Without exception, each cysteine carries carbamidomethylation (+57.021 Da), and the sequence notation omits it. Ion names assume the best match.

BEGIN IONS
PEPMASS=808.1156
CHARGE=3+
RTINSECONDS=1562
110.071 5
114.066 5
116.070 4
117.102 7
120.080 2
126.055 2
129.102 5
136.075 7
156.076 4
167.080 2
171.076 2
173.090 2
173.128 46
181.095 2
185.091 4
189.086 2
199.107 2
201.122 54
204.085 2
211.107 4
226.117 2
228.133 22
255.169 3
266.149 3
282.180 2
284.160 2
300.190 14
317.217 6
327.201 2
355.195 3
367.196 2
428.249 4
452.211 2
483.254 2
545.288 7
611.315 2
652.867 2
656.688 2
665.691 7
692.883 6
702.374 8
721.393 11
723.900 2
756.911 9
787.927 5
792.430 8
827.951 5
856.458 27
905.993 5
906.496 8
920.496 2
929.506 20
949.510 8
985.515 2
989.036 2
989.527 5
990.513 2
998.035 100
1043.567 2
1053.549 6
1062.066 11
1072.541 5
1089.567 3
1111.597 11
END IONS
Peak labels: imm H = 110.071, y1 = 156.076, int(PS-H2O) = 167.080, a2 = 173.128, int(PS) = 185.091, b2 = 201.122, int(QP) = 226.117, int(VQ) = 228.133, int(PSV-H2O) = 266.149, b3-H2O = 282.180, int(PSV) = 284.160, b3 = 300.190, int(VVQ) = 327.201, b4 = 428.249, int(PSVGAA) = 483.254, y9(2+) = 545.288, y12(2+) = 692.883, y13(2+) = 721.393, y14(2+) = 756.911, y15(2+) = 792.430, y16(2+) = 827.951, y17(2+) = 856.458, y18(2+) = 905.993, y18(2+) 13C = 906.496, y19(2+) = 949.510, y20-H2O(2+) = 989.036, y20-NH3(2+) = 989.527, y20(2+) = 998.035, y21-NH3(2+) = 1053.549, y21(2+) = 1062.066, y9-NH3 = 1072.541, y9 = 1089.567, y22(2+) = 1111.597
Peptide matches:
1) TVVQPSVGAAAGPVVPPCPGRIRH 99%
PTMs: only the fixed ones | Elemental formula: C106H176N34O29S | Precursor error: +7.7 ppm | Explained intensity: 77% | Species: Homo sapiens | Observed mass: 2421.325 Da | Stretches of unproven order: T1-V2, P13-V15, P16-R23

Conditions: Biological source: Homo sapiens. Sample conditions: material: urine; clinical group: healthy; extract: endogenous peptide fraction (ultrafiltrate); fraction: fraction 7-9; method: LC-MS/MS, Q Exactive. The fragments were produced by HCD.